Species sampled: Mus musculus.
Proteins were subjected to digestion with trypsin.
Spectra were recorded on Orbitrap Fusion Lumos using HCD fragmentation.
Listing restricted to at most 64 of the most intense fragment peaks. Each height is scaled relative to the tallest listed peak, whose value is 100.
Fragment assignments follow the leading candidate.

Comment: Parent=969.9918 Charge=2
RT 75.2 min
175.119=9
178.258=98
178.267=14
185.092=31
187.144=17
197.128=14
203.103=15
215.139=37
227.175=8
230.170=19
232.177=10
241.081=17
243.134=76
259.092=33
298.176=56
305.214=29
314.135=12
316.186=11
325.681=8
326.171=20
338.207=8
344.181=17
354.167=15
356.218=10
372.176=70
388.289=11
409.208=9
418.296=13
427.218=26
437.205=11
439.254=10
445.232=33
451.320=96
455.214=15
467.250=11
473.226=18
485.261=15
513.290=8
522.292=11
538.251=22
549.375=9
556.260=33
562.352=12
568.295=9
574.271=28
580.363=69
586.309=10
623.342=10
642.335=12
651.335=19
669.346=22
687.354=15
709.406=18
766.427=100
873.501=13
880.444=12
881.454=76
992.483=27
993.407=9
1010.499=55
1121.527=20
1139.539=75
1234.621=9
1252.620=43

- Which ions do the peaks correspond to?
  451.320 = y1 +K[+304.2071]; 580.363 = y2 +E; 709.406 = y3 +E; 766.427 = y4 +G; 881.454 = y5 +D; 1010.499 = y6 +E; 1139.539 = y7 +E; 1252.620 = y8 +L; 203.103 = b2 +TT; 316.186 = b3 +L; 445.232 = b4 +E; 574.271 = b5 +E; 687.354 = b6 +L; 562.352 = y2-H2O; 992.483 = y6-H2O; 1121.527 = y7-H2O; 1234.621 = y8-H2O; 185.092 = b2-H2O; 298.176 = b3-H2O; 427.218 = b4-H2O; 556.260 = b5-H2O; 669.346 = b6-H2O; 187.144 = TL-CO internal; 197.128 = TL-H2O internal; 215.139 = TL internal; 227.175 = LL internal; 241.081 = EE-H2O internal; 243.134 = LE internal; 259.092 = EE internal; 326.171 = TLE-H2O internal; 338.207 = ELL-H2O internal; 344.181 = TLE internal; 354.167 = LEE-H2O internal; 356.218 = ELL internal; 372.176 = LEE internal; 473.226 = TLEE internal; 485.261 = LEEL internal; 305.214 = whole tag

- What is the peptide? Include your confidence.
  {"TTLEELLEEDGEEK[+304.2071]": "99%"}

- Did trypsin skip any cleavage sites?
  None.